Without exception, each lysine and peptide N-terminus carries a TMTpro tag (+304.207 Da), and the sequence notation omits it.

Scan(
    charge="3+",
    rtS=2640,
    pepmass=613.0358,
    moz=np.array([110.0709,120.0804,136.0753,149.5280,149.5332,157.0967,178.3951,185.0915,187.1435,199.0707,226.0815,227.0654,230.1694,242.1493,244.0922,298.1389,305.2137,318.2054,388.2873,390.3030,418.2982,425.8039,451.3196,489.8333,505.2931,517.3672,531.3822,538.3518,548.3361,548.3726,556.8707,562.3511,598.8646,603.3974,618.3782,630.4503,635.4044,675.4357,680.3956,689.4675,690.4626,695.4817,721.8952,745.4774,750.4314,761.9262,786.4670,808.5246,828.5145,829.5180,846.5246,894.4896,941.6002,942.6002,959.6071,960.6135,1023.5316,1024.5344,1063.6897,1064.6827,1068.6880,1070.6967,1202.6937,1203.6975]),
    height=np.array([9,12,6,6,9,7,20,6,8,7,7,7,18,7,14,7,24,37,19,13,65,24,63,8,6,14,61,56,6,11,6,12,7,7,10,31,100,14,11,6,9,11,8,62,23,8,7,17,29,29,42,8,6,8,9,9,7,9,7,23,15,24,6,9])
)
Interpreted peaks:
mz,ion
451.3196,y1 +K
538.3518,y2 +S
635.4044,y3 +P
318.2054,y3^2
750.4314,y4 +D
418.2982,b1 +L
531.3822,b2 +I
630.4503,b3 +V
745.4774,b4 +D
846.5246,b5 +T
959.6071,b6 +L
1202.6937,b8 +QD
618.3782,y3-NH3
828.5145,b5-H2O
941.6002,b6-H2O
390.3030,a1
157.0967,int PS-CO
185.0915,int PS
242.1493,int LQ
244.0922,int QD
305.2137,tag ion
829.5180,b5-H2O M+1
960.6135,b6 M+1
Leading candidate: LIVDTLQDPSK (firm, 99%)
Mods: only the fixed ones
Mass error: +0.1 ppm
Bond coverage: 10 of 10
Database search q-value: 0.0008
Protein match: [NU+] prion formation protein 1 (NEW1, Q08972)
Residues: 351-361
Protein's organism: Saccharomyces cerevisiae

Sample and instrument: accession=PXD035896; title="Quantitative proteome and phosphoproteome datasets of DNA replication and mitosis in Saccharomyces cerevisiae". Material from Saccharomyces cerevisiae was analysed. Experimental condition: strain: W303; material: cells; genotype: wild type; medium: YEPD (yeast extract, peptone, glucose); method: TMT isobaric labelling. Proteolytic enzyme: trypsin. Method used for fragmentation: HCD.